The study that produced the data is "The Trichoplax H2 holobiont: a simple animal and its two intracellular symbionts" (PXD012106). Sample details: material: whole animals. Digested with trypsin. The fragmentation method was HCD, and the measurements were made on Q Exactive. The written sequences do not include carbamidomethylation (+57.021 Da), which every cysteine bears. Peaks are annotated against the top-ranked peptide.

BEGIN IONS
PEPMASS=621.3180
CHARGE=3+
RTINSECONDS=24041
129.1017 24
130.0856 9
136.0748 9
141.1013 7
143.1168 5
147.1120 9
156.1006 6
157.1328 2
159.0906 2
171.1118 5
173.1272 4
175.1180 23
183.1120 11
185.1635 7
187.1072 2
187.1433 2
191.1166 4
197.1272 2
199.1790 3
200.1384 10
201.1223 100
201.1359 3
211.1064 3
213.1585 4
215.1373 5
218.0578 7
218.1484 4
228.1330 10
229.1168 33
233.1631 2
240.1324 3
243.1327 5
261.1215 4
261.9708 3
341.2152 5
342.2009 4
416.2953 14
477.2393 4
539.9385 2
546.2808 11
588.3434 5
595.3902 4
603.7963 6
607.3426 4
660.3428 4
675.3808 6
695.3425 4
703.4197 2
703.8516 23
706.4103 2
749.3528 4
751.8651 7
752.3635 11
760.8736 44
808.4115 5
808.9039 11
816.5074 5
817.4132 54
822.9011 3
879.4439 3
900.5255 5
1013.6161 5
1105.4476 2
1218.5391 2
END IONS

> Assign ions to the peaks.
mz,ion
201.1223,a2
817.4132,y14^2+
760.8736,y13^2+
229.1168,b2
703.8516,y12^2+
175.1180,y1
416.2953,y3
752.3635,y13-17^2+
808.9039,y14-17^2+
546.2808,y9^2+
228.1330,internal LN
200.1384,y3-17^2+
751.8651,y13-18^2+
675.3808,y6
603.7963,y10^2+
808.4115,y14-18^2+
341.2152,internal ILN
588.3434,y5
342.2009,b3
660.3428,y11^2+
695.3425,y12-17^2+
211.1064,b2-18

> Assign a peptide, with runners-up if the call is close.
DILNSIDREMSGDLKR
Confidence in the match: 0.99

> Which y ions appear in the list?
y1, y3, y5, y6, y9, y10, y11, y12, y13 and y14.